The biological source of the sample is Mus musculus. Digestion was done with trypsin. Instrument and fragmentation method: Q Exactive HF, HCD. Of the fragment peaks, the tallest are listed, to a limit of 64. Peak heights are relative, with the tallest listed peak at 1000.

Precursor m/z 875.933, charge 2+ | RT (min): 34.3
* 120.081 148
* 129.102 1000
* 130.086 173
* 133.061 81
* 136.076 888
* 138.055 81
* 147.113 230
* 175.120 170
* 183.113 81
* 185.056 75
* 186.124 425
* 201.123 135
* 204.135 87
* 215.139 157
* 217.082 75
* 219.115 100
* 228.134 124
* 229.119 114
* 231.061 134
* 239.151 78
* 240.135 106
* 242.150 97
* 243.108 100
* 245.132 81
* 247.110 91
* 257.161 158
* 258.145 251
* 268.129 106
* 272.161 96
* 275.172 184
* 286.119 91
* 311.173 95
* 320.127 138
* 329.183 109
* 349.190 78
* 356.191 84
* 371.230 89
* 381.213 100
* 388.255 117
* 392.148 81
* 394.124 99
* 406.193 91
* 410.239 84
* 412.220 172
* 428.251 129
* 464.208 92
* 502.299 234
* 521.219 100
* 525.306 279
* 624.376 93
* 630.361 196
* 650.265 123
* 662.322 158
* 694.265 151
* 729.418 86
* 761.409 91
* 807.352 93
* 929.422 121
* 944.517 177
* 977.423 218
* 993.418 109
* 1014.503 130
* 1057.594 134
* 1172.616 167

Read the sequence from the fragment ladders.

Precursor neutral mass is 1749.851 Da (m/z 875.933, charge state 2+).

y series, reading in from the C-terminus, initial value water plus a proton (19.018):
y1 147.113: +128.095 = K
y2 275.172: +128.059 = Q
y3 388.255: +113.083 = L/I
y4 502.299: +114.044 = N
y5 630.361: +128.062 = Q
y6 729.418: +99.057 = V
y8 944.517: +215.099 = a gap that fits N + T, or Q + S (order open)
y9 1057.594: +113.077 = L/I
End of the y ladder to MH+: 693.26 = unidentified residues

Reading the b ions from the N-terminus, with a proton (1.007) as the start:
b2 231.061: +230.054 = tentatively D + D
b3 394.124: +163.063 = Y
b? 694.265: +300.141 = a gap that fits H + Y, or N + W (order open)
b? 807.352: +113.087 = L/I

Putting the steps together: (230.054 Da)Y(300.141 Da)L(215.099 Da)VQNLQK. This is not a full sequence. L = Leu or Ile.

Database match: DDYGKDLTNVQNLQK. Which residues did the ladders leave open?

DD weighs 230.054, for the gap of 230.054.
GKD weighs 300.143, for the gap of 300.141.
TN weighs 215.091, for the gap of 215.099.
The whole peptide comes to 1749.853 Da, against 1749.851 measured.

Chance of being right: 0.99
Assigned peaks: 129.10 y1-H2O, 130.09 y1-NH3, 136.08 Y immonium, 147.11 y1, 231.06 b2, 257.16 y2-H2O, 258.15 y2-NH3, 275.17 y2, 311.17 int(LTN-H2O), 329.18 int(LTN), 349.19 int(YGK), 356.19 int(QNL), 371.23 y3-NH3, 388.26 y3, 394.12 b3, 428.25 int(LTNV), 502.30 y4, 630.36 y5, 694.27 b6, 729.42 y6, 807.35 b7, 944.52 y8, 1057.59 y9